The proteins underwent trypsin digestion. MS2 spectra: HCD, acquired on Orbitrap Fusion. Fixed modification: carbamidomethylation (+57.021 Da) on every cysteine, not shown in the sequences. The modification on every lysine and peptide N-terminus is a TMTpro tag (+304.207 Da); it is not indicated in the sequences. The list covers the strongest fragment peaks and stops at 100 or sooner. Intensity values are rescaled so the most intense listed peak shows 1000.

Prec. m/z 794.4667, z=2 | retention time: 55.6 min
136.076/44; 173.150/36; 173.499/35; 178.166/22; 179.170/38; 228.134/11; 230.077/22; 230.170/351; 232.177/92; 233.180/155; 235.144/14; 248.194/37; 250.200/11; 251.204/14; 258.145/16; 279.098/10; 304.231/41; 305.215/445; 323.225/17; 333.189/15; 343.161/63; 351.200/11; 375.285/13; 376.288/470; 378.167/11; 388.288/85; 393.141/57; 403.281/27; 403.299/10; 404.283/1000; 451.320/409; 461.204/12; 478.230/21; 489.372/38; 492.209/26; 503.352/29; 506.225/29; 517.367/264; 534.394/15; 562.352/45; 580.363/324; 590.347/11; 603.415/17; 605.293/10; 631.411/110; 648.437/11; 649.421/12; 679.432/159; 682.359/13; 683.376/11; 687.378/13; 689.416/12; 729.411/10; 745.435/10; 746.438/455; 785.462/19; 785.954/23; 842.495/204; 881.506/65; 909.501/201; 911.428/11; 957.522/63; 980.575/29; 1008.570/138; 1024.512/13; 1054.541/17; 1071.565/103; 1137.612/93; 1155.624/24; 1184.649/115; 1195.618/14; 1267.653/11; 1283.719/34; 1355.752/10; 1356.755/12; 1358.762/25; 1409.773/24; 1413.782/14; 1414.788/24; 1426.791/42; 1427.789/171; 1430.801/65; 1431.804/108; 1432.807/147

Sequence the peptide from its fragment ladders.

Neutral mass 1586.919 Da (precursor m/z 794.4667, 2+).

y series from the C-terminal end, starting value H2O + H+ (19.018):
y1 451.320: +432.302 = K(+304.21)
y2 580.363: +129.043 = E
y3 679.432: +99.069 = V
y4 842.495: +163.063 = Y
y5 957.522: +115.027 = D
y6 1071.565: +114.043 = N
y7 1184.649: +113.084 = L/I
MH+ - last y ion: 403.28 = V with the terminal +304.21

For the b series, read from the N-terminus and start from a proton (1.007):
b1 404.283: +403.276 = V with the terminal +304.21
b2 517.367: +113.084 = L/I
b3 631.411: +114.044 = N
b4 746.438: +115.027 = D
b5 909.501: +163.063 = Y
b6 1008.570: +99.069 = V
b7 1137.612: +129.042 = E
Remainder from the last b ion to MH+ minus water: 432.30 = K(+304.21)

The peptide comes out as VINDYVEK, calculated mass 1586.917 Da. These steps cannot tell L from I.

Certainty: high, 99%
Peak identities: 451.320 -> y1; 580.363 -> y2; 679.432 -> y3; 842.495 -> y4; 957.522 -> y5; 1071.565 -> y6; 1184.649 -> y7; 404.283 -> b1; 517.367 -> b2; 631.411 -> b3; 746.438 -> b4; 909.501 -> b5; 1008.570 -> b6; 1137.612 -> b7; 562.352 -> y2-18; 1054.541 -> y6-17; 729.411 -> b4-17; 376.288 -> a1; 489.372 -> a2; 603.415 -> a3; 881.506 -> a5; 980.575 -> a6; 785.462 -> parent-18^2; 785.954 -> parent-17^2; 228.134 -> internal-IN; 230.077 -> internal-ND; 279.098 -> internal-DY; 343.161 -> internal-IND; 378.167 -> internal-DYV; 393.141 -> internal-NDY; 492.209 -> internal-NDYV; 506.225 -> internal-INDY; 136.076 -> Y immonium; 305.215 -> intact tag